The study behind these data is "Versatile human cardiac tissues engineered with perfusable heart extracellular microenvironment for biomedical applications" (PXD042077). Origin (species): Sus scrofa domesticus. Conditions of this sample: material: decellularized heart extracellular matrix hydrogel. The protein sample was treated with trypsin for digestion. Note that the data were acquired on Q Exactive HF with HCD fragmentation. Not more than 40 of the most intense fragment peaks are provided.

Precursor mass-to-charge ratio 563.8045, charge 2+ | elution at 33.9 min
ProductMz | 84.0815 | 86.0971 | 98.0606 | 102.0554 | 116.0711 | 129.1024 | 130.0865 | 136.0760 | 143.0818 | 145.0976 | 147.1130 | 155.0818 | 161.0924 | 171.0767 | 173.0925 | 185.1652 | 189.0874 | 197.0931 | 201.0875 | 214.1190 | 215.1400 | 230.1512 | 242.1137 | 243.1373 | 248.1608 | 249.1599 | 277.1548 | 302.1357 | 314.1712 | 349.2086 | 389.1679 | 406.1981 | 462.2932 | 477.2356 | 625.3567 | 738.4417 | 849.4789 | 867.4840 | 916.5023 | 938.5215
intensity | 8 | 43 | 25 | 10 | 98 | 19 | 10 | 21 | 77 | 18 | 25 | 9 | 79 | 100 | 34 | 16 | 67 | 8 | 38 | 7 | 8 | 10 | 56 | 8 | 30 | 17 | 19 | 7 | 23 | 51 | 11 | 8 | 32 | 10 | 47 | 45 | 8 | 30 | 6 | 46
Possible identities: {"STAELYLTTK": "99%"}
Monoisotopic mass: 1125.5918 Da; Matched intensity: 79%; Bond coverage: 8 of 9; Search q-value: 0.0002; From protein: Titin (A0A480SN35); Taxon: Sus scrofa; Residues whose order the peaks leave open: S1-T2
Annotated peaks:
ion	m/z
imm K-17	84.0815
imm L/I	86.0971
imm E	102.0554
y(1)-18	129.1024
y(1)-17	130.0865
imm Y	136.0760
TA-28 internal	145.0976
y(1)	147.1130
TA-18 internal	155.0818
a(2)	161.0924
b(2)-18	171.0767
TA internal	173.0925
b(2)	189.0874
AE internal	201.0875
LT internal	215.1400
y(2)-18	230.1512
b(3)-18	242.1137
y(2)	248.1608
LY-28 internal	249.1599
LY internal	277.1548
TAE internal	302.1357
AEL internal	314.1712
y(3)	349.2086
b(4)	389.1679
ELY internal	406.1981
y(4)	462.2932
AELY internal	477.2356
y(5)	625.3567
y(6)	738.4417
y(7)-18	849.4789
y(7)	867.4840
y(8)	938.5215